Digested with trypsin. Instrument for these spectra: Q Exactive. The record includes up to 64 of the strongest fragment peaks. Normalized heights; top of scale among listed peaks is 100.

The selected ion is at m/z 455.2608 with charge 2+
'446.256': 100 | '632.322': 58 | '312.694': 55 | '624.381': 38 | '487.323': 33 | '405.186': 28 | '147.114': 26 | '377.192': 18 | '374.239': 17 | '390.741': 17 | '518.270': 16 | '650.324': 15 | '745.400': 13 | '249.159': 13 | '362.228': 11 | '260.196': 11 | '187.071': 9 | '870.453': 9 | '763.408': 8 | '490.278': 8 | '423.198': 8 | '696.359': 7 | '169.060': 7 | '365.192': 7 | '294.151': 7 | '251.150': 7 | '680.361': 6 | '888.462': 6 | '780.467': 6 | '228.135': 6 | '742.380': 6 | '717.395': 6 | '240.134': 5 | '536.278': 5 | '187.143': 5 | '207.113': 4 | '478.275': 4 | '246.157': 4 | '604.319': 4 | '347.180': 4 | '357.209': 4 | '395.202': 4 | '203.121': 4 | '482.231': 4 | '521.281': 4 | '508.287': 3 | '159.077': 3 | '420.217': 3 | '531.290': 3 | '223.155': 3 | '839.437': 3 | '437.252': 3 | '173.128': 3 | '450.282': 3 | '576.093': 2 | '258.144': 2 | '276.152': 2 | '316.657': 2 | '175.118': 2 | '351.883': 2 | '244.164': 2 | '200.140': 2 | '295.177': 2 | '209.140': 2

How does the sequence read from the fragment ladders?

With a charge of 2+, the precursor at m/z 455.2608 amounts to 908.507 Da as a neutral molecule.

y ions: C-terminus first, starting mass water plus a proton (19.018):
y1 147.114: +128.096 = K
y2 260.196: +113.082 = L/I
y3 374.239: +114.043 = N
y4 487.323: +113.084 = L/I
y5 624.381: +137.058 = H
y? 780.467: +156.086 = a gap (could be R, or G + V, in either order)
The gap from the last y ion to the whole peptide (MH+) is 129.05, which corresponds to E

Starting from a proton (1.007), the b series reads from the N-terminus:
b? 187.071: +186.064 = a gap (could be W, or A + D, or E + G, in either order)
b? 423.198: +236.127 = a gap (could be H + V, in either order)
b? 536.278: +113.080 = L/I
b? 650.324: +114.046 = N
b? 763.408: +113.084 = L/I
MH+ less water exceeds the last b ion by 128.10, corresponding to K

Between the cleavages of b 187.071 and y 780.467, by the precursor mass: 57.02 = G
Between the cleavages of b 187.071 and y 624.381, by the precursor mass: 99.07 = V

Result: EGVHINLK, 908.508 Da (calculated). The mass differences alone cannot distinguish L from I.

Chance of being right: 99%
Interpreted peaks:
precursor-H2O(2+)	446.256
y(5)(2+)	312.694
y(5)	624.381
y(4)	487.323
b(4)-H2O	405.186
y(1)	147.114
y(3)	374.239
y(7)(2+)	390.741
b(5)-H2O	518.270
b(6)	650.324
b(7)-H2O	745.400
y(6)(2+)	362.228
y(2)	260.196
b(2)	187.071
b(7)	763.408
b(4)	423.198
b(2)-H2O	169.060
int HIN	365.192
int HI	251.150
y(7)	780.467
int IN	228.135
b(5)	536.278
int HINL	478.275
y(3)-NH3	357.209
a(4)	395.202
a(5)	508.287
a(2)	159.077
int HI-CO	223.155
a(3)	258.144
b(6)-H2O(2+)	316.657
y(4)(2+)	244.164
int IN-CO	200.140